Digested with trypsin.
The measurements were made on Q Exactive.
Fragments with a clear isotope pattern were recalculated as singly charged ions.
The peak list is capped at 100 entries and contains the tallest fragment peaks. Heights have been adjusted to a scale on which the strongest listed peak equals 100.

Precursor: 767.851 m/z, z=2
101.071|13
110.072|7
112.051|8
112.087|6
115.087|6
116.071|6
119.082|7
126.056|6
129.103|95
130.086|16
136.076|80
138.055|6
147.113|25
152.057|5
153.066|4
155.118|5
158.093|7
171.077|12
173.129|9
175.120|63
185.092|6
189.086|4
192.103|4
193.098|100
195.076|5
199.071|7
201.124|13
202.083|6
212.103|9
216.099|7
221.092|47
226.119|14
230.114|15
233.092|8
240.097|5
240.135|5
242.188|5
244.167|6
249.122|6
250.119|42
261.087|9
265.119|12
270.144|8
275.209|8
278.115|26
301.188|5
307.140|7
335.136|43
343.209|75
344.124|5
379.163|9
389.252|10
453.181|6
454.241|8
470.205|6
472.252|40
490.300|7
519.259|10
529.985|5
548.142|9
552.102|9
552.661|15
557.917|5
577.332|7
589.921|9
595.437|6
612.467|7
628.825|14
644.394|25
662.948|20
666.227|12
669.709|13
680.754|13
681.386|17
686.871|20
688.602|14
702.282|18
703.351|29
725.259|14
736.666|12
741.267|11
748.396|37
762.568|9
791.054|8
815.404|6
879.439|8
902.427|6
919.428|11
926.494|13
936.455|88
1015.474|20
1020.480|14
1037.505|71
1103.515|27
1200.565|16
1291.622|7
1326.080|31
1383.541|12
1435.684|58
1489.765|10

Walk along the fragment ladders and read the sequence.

The 2+ precursor at m/z 767.851 corresponds to a neutral mass of 1533.687 Da.

We read the y series from the C-terminus, starting from water plus a proton (19.018):
y1 147.113: +128.095 = K
y2 275.209: +128.096 = K
y3 389.252: +114.043 = N
y4 490.300: +101.048 = T
y5 577.332: +87.032 = S
y7 748.396: +171.064 = a gap that may be G + N (this step gives no order)
y8 879.439: +131.043 = M
y9 936.455: +57.016 = G
y10 1037.505: +101.050 = T
y11 1200.565: +163.060 = Y
Remaining mass between the last y ion and MH+: 334.13 = an unread stretch

For the b series, read from the N-terminus and start from a proton (1.007):
b2 221.092: +220.085 = a gap that may be G + Y (this step gives no order)
b3 335.136: +114.044 = N

These steps get as far as {220.085}NYTGM{171.064}STNKK, leaving the gaps open.

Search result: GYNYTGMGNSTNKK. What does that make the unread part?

220.085 = GY (calculated 220.085)
171.064 = GN (calculated 171.064)
Total: 1533.688 Da calculated, 1533.687 Da from the precursor.

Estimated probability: 0.99
Explained peaks: 129.103 -> y1-H2O, 130.086 -> y1-NH3, 136.076 -> immonium Y, 147.113 -> y1, 193.098 -> a2, 221.092 -> b2, 275.209 -> y2, 307.140 -> a3, 335.136 -> b3, 379.163 -> internal NYT, 389.252 -> y3, 453.181 -> internal YTGM, 490.300 -> y4, 519.259 -> y10^2+, 577.332 -> y5, 748.396 -> y7, 879.439 -> y8, 919.428 -> y9-NH3, 936.455 -> y9, 1020.480 -> y10-NH3, 1037.505 -> y10, 1200.565 -> y11